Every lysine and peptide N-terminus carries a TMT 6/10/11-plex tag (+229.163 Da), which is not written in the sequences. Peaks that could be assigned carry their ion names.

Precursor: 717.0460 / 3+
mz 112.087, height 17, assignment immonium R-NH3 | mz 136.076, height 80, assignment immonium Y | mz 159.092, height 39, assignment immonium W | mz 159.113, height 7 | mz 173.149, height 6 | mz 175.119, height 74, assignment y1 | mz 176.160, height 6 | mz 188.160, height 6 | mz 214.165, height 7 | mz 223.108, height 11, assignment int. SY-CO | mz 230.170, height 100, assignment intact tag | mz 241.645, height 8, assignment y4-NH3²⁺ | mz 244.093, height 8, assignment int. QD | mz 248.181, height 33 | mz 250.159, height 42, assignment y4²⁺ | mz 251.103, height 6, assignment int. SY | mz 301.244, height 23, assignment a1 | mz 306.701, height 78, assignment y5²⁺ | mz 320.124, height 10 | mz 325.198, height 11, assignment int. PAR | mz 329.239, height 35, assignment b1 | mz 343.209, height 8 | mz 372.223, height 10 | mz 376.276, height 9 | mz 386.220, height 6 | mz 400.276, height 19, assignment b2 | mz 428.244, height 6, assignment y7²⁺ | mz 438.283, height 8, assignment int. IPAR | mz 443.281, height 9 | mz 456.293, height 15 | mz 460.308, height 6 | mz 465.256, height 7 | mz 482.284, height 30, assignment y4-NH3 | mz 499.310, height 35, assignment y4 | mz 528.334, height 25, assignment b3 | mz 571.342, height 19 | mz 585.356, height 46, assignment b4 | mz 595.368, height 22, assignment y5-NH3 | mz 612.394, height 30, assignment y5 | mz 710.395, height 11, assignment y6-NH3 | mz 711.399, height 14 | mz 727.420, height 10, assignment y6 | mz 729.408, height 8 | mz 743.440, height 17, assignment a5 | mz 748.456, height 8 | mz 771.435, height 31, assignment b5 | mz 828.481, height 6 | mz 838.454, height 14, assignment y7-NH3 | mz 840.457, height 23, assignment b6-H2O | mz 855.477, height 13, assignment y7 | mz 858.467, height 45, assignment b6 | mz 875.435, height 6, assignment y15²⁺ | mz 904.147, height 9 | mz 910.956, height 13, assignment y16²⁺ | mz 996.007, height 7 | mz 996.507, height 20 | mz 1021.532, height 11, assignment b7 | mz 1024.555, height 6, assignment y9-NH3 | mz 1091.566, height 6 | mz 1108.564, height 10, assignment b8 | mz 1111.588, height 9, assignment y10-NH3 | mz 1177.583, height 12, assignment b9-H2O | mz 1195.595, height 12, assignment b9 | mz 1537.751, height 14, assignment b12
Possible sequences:
#1 VAQGWSYSSVQDIPARR (0.99)
Modifications: only the fixed ones | Mass error: -5.4 ppm | Explained intensity: 81% | Cleavages seen: 14 of 16 | Protein match: Ryanodine receptor 1 (RYR1, A0A3Q2ID92) | Location: 1001-1017 | Residues the ladder does not order: P14-R16

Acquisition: The sample under study is from Equus caballus. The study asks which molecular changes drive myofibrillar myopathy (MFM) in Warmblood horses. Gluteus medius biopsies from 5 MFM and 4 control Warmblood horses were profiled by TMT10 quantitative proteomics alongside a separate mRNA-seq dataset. Sample conditions: strain: Warmblood; material: gluteus medius muscle; mixed groups: myofibrillar myopathy and control horses in one TMT10 set; extract: RIPA buffer protein extract, tryptic peptides. The proteins had been digested by trypsin. Data were collected on Q Exactive HF.